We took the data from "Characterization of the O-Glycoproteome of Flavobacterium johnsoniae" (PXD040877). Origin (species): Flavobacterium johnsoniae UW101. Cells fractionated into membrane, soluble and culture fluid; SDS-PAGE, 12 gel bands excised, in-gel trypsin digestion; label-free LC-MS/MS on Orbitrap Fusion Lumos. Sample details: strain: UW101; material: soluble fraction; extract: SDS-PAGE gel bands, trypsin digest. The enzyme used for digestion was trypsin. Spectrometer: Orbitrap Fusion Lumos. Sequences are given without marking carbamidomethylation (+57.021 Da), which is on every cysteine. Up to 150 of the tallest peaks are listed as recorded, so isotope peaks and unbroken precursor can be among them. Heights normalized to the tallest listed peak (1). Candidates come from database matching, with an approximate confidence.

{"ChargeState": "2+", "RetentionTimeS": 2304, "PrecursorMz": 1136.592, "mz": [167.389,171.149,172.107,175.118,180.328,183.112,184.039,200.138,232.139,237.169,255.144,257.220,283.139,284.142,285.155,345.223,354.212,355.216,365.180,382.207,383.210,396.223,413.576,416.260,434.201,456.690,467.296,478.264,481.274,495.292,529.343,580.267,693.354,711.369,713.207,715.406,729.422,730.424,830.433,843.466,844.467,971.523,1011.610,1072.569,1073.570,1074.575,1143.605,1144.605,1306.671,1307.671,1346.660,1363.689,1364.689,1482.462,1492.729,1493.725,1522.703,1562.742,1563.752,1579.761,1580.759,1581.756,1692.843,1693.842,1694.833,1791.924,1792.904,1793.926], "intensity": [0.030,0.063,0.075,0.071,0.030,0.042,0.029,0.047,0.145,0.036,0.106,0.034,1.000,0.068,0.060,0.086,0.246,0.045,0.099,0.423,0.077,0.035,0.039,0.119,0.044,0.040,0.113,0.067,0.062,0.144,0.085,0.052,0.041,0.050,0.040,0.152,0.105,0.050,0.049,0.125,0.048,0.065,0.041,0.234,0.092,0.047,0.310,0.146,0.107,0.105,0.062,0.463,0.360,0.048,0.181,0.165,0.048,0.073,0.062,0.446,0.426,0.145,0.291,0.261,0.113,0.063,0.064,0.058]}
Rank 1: VVPGQVLSEGYATQNGE[+14.0157]LALGR, 85%
Share of listed intensity explained: 79%; From protein: DNA-directed RNA polymerase subunit beta (rpoB, A5FIJ3); Location: 742-763; Protein's organism: Flavobacterium johnsoniae; Residues the ladder does not order: V1-Q5, G16-E17
Interpreted peaks:
171.149: a2
175.118: y1
232.139: y2
283.139: int. PGQ
284.142: int. PGQ M+1
285.155: int. GQV
345.223: y3
382.207: int. VPGQ
383.210: int. VPGQ M+1
416.260: y4
481.274: b5
495.292: int. PGQVL
529.343: y5
729.422: y7
730.424: y7 M+1
843.466: y8
844.467: y8 M+1
971.523: y9
1072.569: y10
1073.570: y10 M+1
1074.575: y10 M+2
1143.605: y11
1144.605: y11 M+1
1306.671: y12
1307.671: y12 M+1
1346.660: y13-NH3
1363.689: y13
1364.689: y13 M+1
1492.729: y14
1493.725: y14 M+1
1562.742: y15-NH3
1563.752: y15-NH3 M+1
1579.761: y15
1580.759: y15 M+1
1581.756: y15 M+2
1692.843: y16
1693.842: y16 M+1
1694.833: y16 M+2
1791.924: y17